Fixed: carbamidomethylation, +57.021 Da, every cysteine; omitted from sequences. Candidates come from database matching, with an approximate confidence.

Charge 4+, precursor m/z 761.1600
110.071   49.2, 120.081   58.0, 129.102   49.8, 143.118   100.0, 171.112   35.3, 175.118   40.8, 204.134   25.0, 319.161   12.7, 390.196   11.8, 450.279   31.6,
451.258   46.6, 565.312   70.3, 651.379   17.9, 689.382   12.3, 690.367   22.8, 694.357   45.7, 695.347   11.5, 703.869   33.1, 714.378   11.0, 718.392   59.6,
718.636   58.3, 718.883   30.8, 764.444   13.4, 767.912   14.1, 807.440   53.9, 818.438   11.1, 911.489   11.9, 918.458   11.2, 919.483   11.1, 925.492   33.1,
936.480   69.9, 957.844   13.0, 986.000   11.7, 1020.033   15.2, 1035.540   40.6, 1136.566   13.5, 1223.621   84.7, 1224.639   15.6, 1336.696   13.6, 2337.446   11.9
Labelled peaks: y1+ at 175.118 | y3+ at 450.279 | y4+ at 565.312 | y5+ at 694.357 | y6+ at 807.440 | y7+ at 936.480 | y8+ at 1035.540 | y10+ at 1223.621 | y11+ at 1336.696 | y16++ at 986.000 | y23+++ at 925.492 | y24+++ at 957.844 | y24++++ at 718.636 | b2+ at 171.112 | y7-H2O+ at 918.458 | a2+ at 143.118 | immonium H at 110.071 | immonium F at 120.081 | y24++++ isotope at 718.883
ID: GLPPTLLELHLDYN[Deamidated]KISTVELEDFKR (confidence 0.60); alternatively GLPPTLLELHLDYNKISTVELEDFKR picked at isotope +1 (confidence 0.15)
A deamidated peptide is hard to tell from a heavier isotope of the unmodified one.
Neutral mass: 3040.611 Da

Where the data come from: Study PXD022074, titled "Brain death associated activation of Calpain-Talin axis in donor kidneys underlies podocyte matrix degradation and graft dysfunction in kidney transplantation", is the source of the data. Organism of origin: Homo sapiens. The protein sample was treated with trypsin for digestion. Data acquired on Q Exactive HF.